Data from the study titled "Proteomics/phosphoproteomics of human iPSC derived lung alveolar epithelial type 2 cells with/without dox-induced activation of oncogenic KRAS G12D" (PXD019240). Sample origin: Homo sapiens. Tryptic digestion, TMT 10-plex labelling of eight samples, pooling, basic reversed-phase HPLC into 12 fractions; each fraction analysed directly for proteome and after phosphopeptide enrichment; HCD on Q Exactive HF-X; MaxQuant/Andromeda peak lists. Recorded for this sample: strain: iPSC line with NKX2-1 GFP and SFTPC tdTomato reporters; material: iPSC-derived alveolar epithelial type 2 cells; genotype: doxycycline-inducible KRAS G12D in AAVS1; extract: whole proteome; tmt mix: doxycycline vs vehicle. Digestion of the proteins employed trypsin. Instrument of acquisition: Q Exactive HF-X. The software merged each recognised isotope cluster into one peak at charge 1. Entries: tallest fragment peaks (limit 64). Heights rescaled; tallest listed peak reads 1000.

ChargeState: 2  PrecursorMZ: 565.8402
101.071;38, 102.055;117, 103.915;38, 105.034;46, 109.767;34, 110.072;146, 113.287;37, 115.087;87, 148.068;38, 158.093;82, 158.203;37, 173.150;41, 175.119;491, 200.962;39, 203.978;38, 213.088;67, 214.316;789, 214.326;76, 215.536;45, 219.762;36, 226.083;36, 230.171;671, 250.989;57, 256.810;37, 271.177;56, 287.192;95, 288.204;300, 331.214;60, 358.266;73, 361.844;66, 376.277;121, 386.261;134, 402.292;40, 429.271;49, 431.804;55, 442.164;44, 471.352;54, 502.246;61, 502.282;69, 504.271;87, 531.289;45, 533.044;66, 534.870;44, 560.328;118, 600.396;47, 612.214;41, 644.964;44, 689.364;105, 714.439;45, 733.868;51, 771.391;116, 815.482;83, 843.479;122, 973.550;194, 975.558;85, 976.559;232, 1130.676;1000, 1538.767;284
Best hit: IK(tmt)ENELR
Assignment confidence: 95%
Calculated monoisotopic mass: 1129.6658 Da | Precursor error: +0.0 ppm | Intensity explained: 43% | Backbone bonds with an ion: 5 of 6 | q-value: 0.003 | Stretches of unproven order: I1-K2
Ions assigned:
  102.055 Imm-E
  158.093 y1-NH3
  175.119 y1
  230.171 whole tag
  271.177 y2-NH3
  288.204 y2
  471.352 b2
  531.289 y4
  600.396 b3
  714.439 b4
  815.482 a5
  843.479 b5
  1130.676 precursor